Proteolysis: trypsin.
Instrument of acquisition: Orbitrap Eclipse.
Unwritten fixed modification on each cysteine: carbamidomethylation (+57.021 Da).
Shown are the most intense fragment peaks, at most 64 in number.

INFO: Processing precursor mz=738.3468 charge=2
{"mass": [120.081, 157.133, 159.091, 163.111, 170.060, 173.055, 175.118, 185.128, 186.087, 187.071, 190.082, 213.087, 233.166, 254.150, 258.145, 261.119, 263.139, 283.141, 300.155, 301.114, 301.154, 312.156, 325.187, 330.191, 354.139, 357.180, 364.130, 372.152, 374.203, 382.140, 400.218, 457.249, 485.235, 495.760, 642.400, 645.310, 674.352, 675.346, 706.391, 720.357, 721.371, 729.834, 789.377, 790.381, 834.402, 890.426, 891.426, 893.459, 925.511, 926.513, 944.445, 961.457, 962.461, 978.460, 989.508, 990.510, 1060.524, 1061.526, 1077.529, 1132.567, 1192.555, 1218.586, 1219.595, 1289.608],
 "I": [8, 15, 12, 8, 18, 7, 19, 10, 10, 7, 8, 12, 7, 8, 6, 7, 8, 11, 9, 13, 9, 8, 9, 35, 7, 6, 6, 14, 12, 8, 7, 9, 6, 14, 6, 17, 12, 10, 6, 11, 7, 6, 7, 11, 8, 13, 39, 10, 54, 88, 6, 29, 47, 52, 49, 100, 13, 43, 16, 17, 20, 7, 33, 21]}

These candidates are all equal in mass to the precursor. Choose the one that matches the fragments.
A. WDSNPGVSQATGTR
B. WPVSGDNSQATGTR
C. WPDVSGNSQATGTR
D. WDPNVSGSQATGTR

(C)
Number of matched b and y ions: 4 for A, 6 for B, 9 for C and 5 for D.

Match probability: 99%
Interpreted peaks: {"immonium W": 159.091, "y1": 175.118, "y13++": 645.310, "y7": 720.357, "prec-NH3++": 729.834, "y8": 834.402, "y9": 891.426, "y10": 978.460, "y11": 1077.529, "y12": 1192.555, "y13": 1289.608}
Likely also present: IADGQPGEVTM(+15.99)ALR, charge 2, m/z 737.37; its peaks: b2 185.128, b3 300.155, b4 357.180, b5 485.235, y6 706.391, y9 989.508